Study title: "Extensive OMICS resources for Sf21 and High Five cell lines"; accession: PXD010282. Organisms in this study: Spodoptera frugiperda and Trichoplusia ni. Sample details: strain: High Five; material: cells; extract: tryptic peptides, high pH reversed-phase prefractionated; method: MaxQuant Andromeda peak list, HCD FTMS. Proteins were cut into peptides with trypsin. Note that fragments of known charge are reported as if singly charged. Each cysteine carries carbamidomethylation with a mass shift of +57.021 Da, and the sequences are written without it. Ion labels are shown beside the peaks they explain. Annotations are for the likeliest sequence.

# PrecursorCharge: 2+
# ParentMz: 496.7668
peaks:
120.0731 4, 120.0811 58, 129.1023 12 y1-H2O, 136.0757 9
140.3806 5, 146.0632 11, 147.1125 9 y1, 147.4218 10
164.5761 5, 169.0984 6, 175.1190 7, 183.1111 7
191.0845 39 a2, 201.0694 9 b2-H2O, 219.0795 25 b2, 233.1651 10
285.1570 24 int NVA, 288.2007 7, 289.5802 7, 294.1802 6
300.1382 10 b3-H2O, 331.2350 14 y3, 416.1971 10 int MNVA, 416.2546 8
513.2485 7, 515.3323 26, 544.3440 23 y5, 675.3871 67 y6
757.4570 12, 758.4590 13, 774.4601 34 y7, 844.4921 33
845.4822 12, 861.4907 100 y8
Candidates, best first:
* MSVMNVALK (prob. 99%)
Mods: none
Molecular formula: C42H77N11O12S2
Monoisotopic mass: 991.5195 Da
Explained intensity: 59%
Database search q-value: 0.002
Neutral mass: 991.519 Da
Order not shown by the fragments: N5-V6, A7-L8